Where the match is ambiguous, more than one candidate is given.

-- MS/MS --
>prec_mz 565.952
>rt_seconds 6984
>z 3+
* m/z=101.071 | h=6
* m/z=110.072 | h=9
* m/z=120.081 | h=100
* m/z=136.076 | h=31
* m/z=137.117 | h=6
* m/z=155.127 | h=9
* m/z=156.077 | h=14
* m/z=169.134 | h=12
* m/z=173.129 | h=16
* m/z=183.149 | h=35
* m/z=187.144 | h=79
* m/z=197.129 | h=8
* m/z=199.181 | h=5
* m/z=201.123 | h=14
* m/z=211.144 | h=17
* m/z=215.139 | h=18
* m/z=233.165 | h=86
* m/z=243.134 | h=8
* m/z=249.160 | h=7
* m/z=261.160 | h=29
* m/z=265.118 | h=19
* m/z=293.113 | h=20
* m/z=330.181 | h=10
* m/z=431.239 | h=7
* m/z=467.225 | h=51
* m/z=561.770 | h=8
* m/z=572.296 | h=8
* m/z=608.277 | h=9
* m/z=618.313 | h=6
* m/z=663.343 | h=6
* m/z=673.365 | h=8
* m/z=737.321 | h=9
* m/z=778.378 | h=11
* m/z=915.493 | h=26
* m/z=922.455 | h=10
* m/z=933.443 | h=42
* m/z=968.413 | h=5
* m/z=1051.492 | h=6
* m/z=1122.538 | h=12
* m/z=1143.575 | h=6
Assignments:
y1	156.077
y5	608.277
y6	737.321
y8	933.443
y8²⁺	467.225
y10	1143.575
y10²⁺	572.296
b2	261.160
a2	233.165
PV-CO internal	169.134
PL-CO internal	183.149
PV internal	197.129
PL internal	211.144
YE-CO internal	265.118
YE internal	293.113
PVESHL internal	663.343
Imm-H	110.072
Imm-F	120.081
Imm-Y	136.076
Putative IDs:
  FLYEPLPVESHLDH (prob. 90%)
Mods: none
Chemical formula: C80H114N18O23
Share of listed intensity explained: 65%
Bond coverage: 6 of 13
Neutral mass: 1694.834 Da
Stretches of unproven order: F1-L2, Y3-E4, P5-L6, P7-V8, S10-D13

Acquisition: The sample under study is from Homo sapiens. Sample details: material: formalin-fixed paraffin-embedded tumor tissue; clinical group: diffuse large B-cell lymphoma; mixed: patient tumor and super-SILAC cell line standard; extract: tryptic peptides, strong anion exchange fractionation. Ions fragmented via HCD.